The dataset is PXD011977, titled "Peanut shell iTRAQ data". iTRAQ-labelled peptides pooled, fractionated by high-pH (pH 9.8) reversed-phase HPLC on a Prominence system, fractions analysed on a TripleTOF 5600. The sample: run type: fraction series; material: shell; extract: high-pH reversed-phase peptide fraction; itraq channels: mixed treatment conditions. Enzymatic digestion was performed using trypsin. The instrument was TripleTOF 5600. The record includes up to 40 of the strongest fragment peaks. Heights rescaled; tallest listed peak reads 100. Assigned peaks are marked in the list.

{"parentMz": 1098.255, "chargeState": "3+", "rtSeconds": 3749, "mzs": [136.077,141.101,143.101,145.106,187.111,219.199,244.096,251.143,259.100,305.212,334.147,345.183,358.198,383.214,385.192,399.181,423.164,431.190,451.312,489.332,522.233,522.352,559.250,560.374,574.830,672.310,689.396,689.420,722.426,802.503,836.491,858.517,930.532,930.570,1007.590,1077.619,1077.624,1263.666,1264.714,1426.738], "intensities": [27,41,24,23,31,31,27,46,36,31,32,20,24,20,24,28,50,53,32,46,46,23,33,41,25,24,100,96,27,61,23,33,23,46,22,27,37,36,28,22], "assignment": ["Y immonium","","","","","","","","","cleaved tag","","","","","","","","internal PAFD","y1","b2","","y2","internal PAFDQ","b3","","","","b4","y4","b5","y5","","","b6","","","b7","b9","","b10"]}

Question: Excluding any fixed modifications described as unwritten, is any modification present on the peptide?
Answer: Yes. Modification(s): an iTRAQ 8-plex tag on the N-terminus and an iTRAQ 8-plex tag on K24.

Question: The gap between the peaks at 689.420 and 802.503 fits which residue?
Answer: They sit 113.083 apart, and that matches leucine or isoleucine (L/I) (residue mass 113.084).

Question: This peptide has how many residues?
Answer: Residue count: 24.

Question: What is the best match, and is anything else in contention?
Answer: (+304.21)-AIAEIQFADYIFPAFDQIVNEAAK(+304.21), 99%

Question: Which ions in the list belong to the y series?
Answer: y1, y2, y4 and y5.